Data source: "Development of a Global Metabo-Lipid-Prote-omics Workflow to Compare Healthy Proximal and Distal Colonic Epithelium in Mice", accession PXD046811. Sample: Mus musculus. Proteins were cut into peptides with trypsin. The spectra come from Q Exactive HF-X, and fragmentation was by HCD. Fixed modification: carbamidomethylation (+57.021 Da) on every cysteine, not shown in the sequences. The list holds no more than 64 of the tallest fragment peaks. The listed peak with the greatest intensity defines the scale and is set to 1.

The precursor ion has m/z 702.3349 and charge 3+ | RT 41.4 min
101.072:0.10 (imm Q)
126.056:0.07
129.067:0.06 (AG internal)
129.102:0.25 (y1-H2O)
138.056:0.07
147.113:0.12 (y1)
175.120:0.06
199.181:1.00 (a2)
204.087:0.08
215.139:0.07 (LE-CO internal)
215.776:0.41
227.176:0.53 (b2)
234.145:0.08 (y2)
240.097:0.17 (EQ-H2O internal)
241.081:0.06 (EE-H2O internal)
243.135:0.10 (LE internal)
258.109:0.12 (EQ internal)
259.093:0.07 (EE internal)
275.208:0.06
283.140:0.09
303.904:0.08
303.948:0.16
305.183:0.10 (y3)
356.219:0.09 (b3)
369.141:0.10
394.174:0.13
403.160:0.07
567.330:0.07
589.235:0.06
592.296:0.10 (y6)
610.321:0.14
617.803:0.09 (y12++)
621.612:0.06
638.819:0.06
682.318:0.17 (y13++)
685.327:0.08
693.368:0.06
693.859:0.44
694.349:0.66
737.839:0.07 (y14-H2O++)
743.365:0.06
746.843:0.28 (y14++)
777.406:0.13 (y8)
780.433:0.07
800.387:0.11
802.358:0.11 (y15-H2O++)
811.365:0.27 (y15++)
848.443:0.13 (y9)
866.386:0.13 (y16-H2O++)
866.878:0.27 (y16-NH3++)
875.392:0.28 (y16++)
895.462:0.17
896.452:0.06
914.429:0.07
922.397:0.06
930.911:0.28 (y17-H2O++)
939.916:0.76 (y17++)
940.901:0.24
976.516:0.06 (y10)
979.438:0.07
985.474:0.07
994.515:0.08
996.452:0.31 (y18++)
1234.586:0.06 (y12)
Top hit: ILEQEEEEEQAGKTGEASK
Chance of being right: 99%
Modifications: none
Formula: C86H141N23O38
Monoisotopic mass: 2103.9808 Da
Matched intensity: 61%
Cleavages seen: 14 of 18
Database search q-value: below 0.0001
Protein's organism: Mus musculus
Order taken from the database: G12-K13, T14-E16